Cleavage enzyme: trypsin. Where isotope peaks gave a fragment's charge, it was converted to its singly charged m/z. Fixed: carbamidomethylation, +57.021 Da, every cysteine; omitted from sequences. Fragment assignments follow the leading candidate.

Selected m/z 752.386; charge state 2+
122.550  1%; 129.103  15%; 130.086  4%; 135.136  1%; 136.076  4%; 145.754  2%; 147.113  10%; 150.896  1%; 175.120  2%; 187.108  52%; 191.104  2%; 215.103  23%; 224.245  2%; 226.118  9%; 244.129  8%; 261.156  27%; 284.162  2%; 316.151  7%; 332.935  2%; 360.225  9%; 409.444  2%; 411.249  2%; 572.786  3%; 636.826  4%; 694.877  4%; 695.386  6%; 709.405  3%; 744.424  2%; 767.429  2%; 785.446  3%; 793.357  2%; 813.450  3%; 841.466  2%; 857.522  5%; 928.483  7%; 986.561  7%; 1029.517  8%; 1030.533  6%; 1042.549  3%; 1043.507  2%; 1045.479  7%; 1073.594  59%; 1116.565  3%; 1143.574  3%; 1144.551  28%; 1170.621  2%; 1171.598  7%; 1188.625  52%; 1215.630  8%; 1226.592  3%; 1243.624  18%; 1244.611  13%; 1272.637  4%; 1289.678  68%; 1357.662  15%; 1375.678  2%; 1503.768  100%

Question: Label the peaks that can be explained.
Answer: y1 147.113; y2 261.156; y3 360.225; y7 857.522; y8 986.561; y9 1073.594; y10 1188.625; y11 1289.678; y12++ 694.877; b2 215.103; b3 316.151; b9 1045.479; b10 1144.551; b10++ 572.786; b11 1243.624; b12 1357.662; y1-H2O 129.103; y1-NH3 130.086; y2-NH3 244.129; y10-H2O 1170.621; y10-NH3 1171.598; y11-NH3 1272.637; y11-NH3++ 636.826; b11-NH3 1226.592; a2 187.108; a11 1215.630; precursor 1503.768

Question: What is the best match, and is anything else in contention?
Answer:
#1 DVTN(deam)SELREVVNK (99%)

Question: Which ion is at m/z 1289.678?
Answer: Ion: y11. m/z: 1289.678. Corresponds to the last 11 residues (TNSELREVVNK), charge 1+.

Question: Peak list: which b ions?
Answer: b2, b3, b9, b10, b11 and b12.

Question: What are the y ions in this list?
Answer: y1, y2, y3, y7, y8, y9, y10, y11 and y12.